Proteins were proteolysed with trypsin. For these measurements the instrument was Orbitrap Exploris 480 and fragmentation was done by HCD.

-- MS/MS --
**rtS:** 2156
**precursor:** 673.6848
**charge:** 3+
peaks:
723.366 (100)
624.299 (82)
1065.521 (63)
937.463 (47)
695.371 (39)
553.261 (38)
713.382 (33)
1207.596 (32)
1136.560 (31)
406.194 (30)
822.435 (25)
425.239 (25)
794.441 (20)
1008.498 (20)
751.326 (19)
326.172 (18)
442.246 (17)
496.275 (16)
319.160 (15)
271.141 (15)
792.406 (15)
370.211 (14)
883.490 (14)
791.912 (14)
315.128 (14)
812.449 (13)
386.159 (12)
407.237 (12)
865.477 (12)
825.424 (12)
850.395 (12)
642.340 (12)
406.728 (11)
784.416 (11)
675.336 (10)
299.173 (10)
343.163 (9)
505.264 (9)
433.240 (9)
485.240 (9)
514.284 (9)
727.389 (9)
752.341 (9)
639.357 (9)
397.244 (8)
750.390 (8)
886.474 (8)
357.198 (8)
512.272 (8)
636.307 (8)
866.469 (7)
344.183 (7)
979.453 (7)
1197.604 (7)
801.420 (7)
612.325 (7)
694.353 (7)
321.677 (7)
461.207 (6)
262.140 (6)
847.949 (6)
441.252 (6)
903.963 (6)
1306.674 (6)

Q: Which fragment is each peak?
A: {"262.140": "y2", "319.160": "y3", "406.194": "y4", "553.261": "y5", "624.299": "y6", "723.366": "y7", "822.435": "y8", "937.463": "y9", "1008.498": "y10", "1065.521": "y11", "1136.560": "y12", "1207.596": "y13", "1306.674": "y14", "344.183": "b3", "514.284": "b5", "642.340": "b6", "713.382": "b7", "812.449": "b8", "883.490": "b9", "1197.604": "b13", "326.172": "b3-H2O", "425.239": "b4-H2O", "496.275": "b5-H2O", "695.371": "b7-H2O", "794.441": "b8-H2O", "865.477": "b9-H2O", "866.469": "b9-NH3", "271.141": "internal AQA", "299.173": "internal VAQ", "315.128": "internal AGAD", "343.163": "internal GADV", "370.211": "internal VAQA"}

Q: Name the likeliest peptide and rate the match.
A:
* ELTVAQAVAAGADVVAFSGDK (confidence 99%)

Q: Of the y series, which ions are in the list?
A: y2, y3, y4, y5, y6, y7, y8, y9, y10, y11, y12, y13 and y14.

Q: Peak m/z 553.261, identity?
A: The identity of the m/z 553.261 peak is y5: the last 5 residues (FSGDK), charge 1+.